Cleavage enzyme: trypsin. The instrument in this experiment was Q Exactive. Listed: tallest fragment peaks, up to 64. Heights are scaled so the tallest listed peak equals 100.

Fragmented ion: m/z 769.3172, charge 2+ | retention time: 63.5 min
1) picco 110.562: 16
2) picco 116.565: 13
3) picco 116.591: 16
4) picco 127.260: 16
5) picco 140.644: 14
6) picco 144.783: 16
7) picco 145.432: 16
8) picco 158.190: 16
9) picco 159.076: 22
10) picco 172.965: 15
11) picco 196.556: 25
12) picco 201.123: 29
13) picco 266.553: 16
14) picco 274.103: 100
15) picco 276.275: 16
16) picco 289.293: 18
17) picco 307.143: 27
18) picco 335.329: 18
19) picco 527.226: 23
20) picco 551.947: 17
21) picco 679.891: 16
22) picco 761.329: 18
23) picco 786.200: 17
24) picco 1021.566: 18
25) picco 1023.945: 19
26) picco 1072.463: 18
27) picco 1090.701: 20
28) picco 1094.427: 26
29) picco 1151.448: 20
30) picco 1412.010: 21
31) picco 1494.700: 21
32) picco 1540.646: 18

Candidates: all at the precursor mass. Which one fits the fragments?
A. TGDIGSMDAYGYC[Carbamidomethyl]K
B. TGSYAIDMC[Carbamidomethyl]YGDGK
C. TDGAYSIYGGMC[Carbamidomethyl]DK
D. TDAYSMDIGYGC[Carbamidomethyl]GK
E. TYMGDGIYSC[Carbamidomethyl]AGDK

Result: A, TGDIGSMDAYGYC[Carbamidomethyl]K. Ion types: b and y; matched: 7 for A, 1 for B, 1 for C, 0 for D and 0 for E.

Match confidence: very strong
Peak assignments: y2 307.143 | y4 527.226 | y6 761.329 | y9 1094.427 | y10 1151.448 | b2 159.076 | b3 274.103